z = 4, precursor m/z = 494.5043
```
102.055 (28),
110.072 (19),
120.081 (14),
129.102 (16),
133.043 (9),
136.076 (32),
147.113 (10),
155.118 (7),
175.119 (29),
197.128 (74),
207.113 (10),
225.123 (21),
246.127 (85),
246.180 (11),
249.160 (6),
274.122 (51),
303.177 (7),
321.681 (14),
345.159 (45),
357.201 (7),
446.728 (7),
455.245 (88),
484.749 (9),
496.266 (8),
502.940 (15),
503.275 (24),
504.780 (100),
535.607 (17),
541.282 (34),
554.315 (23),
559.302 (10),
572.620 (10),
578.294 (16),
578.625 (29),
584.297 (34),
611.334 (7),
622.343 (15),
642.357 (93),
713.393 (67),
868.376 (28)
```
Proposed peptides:
* [Gln->pyro-Glu]-QLEDRENVVMRPNHVR: 99%
Modifications: cyclisation to pyroglutamate on the N-terminus
Monoisotopic mass: 1973.9854 Da
Precursor error: +1.4 ppm
Observed mass: 1973.988 Da
Order taken from the database: Q1-L2, R5-E6, M10-R11, P12-V15
Matched peaks: 175.119 [y1] | 622.343 [y5] | 455.245 [y7++] | 504.780 [y8++] | 554.315 [y9++] | 611.334 [y10++] | 502.940 [y12+++] | 541.282 [y13+++] | 584.297 [y14+++] | 225.123 [b2] | 868.376 [b7] | 446.728 [y7-NH3++] | 496.266 [y8-NH3++] | 207.113 [b2-H2O] | 197.128 [a2] | 102.055 [imm E] | 110.072 [imm H] | 503.275 [y12+++ isotope]
Likely co-fragmented peptide: C[Carbamidomethyl]LAPLEGAR [z=2] - 274.122 [b2] | 303.177 [y3] | 345.159 [b3] | 642.357 [y6] | 713.393 [y7]

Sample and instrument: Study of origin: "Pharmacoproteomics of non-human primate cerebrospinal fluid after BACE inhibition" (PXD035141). The sample was taken from Macaca mulatta. Recorded for this sample: material: cerebrospinal fluid. Proteins were digested with trypsin. Acquisition details: instrument Q Exactive, fragmentation HCD.